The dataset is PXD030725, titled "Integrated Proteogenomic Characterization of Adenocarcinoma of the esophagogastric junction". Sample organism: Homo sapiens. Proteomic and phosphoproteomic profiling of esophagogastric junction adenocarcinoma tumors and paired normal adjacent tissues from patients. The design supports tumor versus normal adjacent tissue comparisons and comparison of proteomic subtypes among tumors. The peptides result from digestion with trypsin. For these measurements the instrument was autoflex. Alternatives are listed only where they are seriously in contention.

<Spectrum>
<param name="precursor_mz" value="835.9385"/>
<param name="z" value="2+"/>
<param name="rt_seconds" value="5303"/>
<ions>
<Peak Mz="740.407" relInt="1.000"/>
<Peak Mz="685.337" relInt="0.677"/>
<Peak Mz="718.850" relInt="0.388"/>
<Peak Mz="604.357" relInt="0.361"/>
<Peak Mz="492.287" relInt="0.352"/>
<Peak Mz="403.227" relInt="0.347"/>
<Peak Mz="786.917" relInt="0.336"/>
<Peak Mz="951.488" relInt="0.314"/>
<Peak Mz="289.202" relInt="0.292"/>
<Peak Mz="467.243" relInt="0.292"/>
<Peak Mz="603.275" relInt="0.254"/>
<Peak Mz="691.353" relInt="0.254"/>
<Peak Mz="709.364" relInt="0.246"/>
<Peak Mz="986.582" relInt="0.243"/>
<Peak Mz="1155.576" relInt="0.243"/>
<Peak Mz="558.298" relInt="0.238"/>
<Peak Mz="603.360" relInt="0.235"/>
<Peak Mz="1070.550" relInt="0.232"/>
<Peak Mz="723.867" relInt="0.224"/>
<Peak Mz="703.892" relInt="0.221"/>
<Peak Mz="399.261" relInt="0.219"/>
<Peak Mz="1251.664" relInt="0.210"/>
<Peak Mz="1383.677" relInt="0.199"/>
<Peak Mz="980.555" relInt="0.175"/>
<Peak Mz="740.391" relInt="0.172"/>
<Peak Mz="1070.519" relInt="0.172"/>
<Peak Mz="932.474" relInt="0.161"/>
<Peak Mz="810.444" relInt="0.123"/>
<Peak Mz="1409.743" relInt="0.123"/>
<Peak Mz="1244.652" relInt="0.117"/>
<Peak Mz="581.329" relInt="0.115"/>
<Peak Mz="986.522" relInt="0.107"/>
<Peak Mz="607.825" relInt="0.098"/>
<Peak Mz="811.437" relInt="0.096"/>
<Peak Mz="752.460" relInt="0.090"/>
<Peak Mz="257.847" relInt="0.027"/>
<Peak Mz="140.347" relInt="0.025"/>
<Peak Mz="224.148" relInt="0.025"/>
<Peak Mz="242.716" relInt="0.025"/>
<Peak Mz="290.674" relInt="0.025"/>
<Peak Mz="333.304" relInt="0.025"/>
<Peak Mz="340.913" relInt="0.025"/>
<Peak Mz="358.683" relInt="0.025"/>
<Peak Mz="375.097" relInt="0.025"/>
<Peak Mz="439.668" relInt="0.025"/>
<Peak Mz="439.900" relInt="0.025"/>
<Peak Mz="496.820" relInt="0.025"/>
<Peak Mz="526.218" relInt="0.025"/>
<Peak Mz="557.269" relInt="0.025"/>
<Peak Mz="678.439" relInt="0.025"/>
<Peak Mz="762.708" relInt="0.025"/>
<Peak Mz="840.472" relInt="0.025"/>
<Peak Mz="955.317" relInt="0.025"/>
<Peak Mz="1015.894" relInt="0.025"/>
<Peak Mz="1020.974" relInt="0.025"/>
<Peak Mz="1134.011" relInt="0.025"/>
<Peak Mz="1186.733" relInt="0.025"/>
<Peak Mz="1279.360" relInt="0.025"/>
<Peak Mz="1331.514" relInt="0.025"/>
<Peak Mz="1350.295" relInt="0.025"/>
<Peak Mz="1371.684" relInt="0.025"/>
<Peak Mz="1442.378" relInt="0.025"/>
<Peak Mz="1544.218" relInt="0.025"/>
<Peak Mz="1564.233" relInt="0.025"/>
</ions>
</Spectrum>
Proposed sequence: (ac)-ALSLEEFVHSLDLR
Reliability: 90%
Mods: acetylation on the N-terminus
Elemental formula: C75H119N19O24
Theoretical neutral mass: 1669.8675 Da
Precursor error: -3.0 ppm
Protein: Protein THEMIS (THEMIS, Q8N1K5)
Taxon: Homo sapiens
Stretches of unproven order: A1-L4, F7-V8, H9-S10, L13-R14
Identified fragments:
403.227	y3 +DLR
740.407	y6 +HSL
986.522	y8 +FV
558.298	y9^2+ +E
1244.652	y10 +E
685.337	b6
1155.576	b10
1383.677	b12 +LD